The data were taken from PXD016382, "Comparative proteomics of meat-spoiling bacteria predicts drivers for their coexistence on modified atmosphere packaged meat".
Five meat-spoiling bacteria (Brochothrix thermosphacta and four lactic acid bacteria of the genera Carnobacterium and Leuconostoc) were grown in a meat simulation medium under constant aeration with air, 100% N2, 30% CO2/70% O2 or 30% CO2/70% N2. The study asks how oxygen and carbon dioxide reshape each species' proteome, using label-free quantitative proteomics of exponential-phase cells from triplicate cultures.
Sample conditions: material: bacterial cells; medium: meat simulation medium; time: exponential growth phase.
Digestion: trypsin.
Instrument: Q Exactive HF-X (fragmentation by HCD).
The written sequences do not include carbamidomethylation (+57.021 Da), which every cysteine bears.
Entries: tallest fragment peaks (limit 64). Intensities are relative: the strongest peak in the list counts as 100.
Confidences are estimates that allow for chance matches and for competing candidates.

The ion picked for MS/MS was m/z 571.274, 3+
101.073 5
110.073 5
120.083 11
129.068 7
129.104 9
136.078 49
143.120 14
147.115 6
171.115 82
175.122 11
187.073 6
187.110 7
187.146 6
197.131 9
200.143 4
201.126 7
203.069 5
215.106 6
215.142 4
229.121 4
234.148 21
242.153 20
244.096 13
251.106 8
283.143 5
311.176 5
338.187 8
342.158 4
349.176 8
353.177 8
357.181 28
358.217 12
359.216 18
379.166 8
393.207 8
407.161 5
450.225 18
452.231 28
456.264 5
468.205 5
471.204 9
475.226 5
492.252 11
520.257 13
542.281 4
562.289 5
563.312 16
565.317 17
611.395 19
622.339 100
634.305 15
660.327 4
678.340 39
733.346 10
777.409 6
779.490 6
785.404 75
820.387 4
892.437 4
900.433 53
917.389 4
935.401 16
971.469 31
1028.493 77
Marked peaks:
ion	m/z
y1 +K	147.12
y2 +S	234.15
y3 +D	349.18
y4 +T	450.23
y5 +L	563.31
y6 +D	678.34
y7 +V	777.41
y8 +D	892.44
b3 +FGH	342.16
b4 +E	471.20
b6 +VY	733.35
b8 +SD	935.40
b8²⁺	468.21
y1-H2O	129.10
y6-H2O	660.33
b8-H2O	917.39
imm. H	110.07
imm. F	120.08
imm. Y	136.08
Proposed sequence: FGHEVYSDVDLTDSK, 99%
Modified residues: none; Monoisotopic mass: 1710.7737 Da; Backbone bonds with an ion: 11 of 14; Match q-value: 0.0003; Protein's organism: Carnobacterium maltaromaticum; Measured neutral mass: 1710.800 Da
Likely co-fragmented peptide: LGADYGINYR, charge 2, m/z 571.29; its peaks: b2 171.12, y1 175.12, b3 242.15, y2 338.19, b4 357.18, y3 452.23, y4 565.32, y5 622.34, y6 785.40, y7 900.43, y8 971.47, y9 1028.49